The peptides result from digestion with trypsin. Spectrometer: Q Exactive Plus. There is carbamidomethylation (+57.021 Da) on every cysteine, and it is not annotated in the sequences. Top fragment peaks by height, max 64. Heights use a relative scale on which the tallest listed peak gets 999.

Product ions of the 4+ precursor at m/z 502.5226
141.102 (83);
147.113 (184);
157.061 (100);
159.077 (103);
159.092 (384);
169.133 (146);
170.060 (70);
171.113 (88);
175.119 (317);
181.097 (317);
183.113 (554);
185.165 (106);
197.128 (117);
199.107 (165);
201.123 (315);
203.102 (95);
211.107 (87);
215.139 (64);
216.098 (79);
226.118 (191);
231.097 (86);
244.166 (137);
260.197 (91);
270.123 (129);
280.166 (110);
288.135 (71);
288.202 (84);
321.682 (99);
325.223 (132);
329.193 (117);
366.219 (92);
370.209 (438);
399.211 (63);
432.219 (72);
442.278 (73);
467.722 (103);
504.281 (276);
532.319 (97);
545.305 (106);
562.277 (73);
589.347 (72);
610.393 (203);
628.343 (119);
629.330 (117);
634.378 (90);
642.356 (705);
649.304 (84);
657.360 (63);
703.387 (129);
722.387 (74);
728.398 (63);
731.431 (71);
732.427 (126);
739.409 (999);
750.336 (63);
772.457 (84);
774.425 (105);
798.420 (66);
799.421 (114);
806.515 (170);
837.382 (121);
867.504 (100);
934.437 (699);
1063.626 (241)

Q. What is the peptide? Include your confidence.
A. EVEWGTNKPVKPPLQER
Estimated confidence: 0.99

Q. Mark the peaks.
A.
y6: 739.409
y5: 642.356
y6 2+: 370.209
imm. W: 159.092
y1: 175.119
a2: 201.123
y9: 1063.626
internal KPV: 325.223
y13 2+: 732.427
y4: 545.305
y7: 867.504
y5 2+: 321.682
y9 2+: 532.319
b2-H2O: 211.107
y6-NH3: 722.387
b10-NH3 2+: 562.277
y3: 432.219

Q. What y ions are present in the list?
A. y1, y3, y4, y5, y6, y7, y9 and y13.